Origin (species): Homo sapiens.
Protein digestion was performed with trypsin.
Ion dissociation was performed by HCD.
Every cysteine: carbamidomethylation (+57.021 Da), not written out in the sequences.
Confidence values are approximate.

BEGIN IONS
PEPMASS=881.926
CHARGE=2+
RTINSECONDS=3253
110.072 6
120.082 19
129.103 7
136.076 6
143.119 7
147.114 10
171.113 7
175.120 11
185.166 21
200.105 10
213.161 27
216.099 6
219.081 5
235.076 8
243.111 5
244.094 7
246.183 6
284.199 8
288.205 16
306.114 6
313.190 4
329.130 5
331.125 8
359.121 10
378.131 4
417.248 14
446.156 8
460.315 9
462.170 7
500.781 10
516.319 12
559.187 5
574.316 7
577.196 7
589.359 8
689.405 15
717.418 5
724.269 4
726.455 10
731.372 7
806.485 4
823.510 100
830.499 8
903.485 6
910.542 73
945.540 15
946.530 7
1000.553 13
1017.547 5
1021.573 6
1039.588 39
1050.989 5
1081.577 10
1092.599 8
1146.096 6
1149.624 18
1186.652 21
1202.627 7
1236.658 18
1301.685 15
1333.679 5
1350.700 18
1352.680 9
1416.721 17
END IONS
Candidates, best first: {"MSQDDFQ(deam)SPPIVELR": "confident"}
Mods: deamidation on Q7
Calculated mass: 1761.8244 Da
Bond coverage: 12 of 14
Source protein: Engulfment and cell motility protein 2 (ELMO2, Q96JJ3)
Organism: Homo sapiens
Neutral mass: 1761.837 Da
Assigned peaks: imm F (120.082) | y1 (175.120) | internal IV-CO (185.166) | internal IV (213.161) | internal SQ (216.099) | b2 (219.081) | internal QD (244.094) | y2 (288.205) | b3-H2O (329.130) | internal SQD (331.125) | internal QDD (359.121) | internal DDF (378.131) | y3 (417.248) | internal SQDD (446.156) | b4 (462.170) | y4 (516.319) | b5-H2O (559.187) | b5 (577.196) | b6 (724.269) | y6 (726.455) | y7-NH3 (806.485) | y7 (823.510) | y8 (910.542) | y9-H2O (1021.573) | y9 (1039.588) | y10 (1186.652) | y11 (1301.685) | y12 (1416.721)